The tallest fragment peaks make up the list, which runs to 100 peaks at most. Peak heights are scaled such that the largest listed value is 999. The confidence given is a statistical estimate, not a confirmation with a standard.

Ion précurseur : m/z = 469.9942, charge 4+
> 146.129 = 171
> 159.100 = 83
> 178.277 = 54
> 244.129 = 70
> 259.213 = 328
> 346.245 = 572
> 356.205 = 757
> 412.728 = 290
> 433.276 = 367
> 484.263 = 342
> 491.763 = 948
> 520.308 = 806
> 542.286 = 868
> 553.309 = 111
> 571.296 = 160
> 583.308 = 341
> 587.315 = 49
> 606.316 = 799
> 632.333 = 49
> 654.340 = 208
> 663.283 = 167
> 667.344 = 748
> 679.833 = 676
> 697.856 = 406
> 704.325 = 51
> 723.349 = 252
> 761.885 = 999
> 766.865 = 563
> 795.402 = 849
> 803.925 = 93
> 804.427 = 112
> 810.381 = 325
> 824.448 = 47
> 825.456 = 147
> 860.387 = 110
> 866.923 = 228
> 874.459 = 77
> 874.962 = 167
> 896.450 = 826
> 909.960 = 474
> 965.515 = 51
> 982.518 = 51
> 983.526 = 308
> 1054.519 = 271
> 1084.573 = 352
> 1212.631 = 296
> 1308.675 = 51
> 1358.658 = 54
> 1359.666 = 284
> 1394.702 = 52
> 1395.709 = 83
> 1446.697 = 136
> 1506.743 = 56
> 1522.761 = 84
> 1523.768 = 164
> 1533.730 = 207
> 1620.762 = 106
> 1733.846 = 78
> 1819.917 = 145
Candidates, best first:
- KLSSSM(+15.99)QTSARPSQKPQ: very strong, 99%
Calculated mass: 1875.9473 Da; Precursor mass error: +0.2 ppm; Share of listed intensity explained: 89%; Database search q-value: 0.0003; From protein: ubiquitinyl hydrolase 1 (Usp31, E9Q6Y8); Taxon: Mus musculus; Neutral mass: 1875.948 Da; Order not fixed by the main ion series: S9-A10, R11-P12, K15-P16
Peak annotations:
146.129	c1
244.129	y2
259.213	c2
346.245	c3
356.205	z3
412.728	z7(2+)
433.276	c4
484.263	z4
491.763	z9(2+)
520.308	c5
542.286	z10(2+)
571.296	z5
583.308	c16(3+)
587.315	y5
606.316	z11(2+)
654.340	c12(2+)
667.344	c6
679.833	z12(2+)
697.856	c13(2+)
723.349	z13(2+)
761.885	c14(2+)
766.865	z14(2+)
795.402	c7
810.381	z15(2+)
824.448	z7
825.456	z7+1
866.923	z16(2+)
874.459	c16(2+)
896.450	c8
982.518	z9
983.526	z9+1
1054.519	c10
1084.573	z10+1
1212.631	z11+1
1358.658	z12
1359.666	z12+1
1394.702	c13
1395.709	c13 iso1
1446.697	z13+1
1522.761	c14
1533.730	z14+1
1620.762	z15+1
1733.846	z16+1

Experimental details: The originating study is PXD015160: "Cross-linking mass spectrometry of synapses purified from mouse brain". Species of origin: Mus musculus. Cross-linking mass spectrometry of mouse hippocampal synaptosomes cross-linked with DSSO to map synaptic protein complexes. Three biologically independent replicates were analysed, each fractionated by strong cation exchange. Sample details: material: hippocampal synaptosomes; treatment: DSSO cross-linking. The proteins underwent trypsin digestion. The peptide ions were fragmented by ETD; the mass spectrometer was LTQ Orbitrap.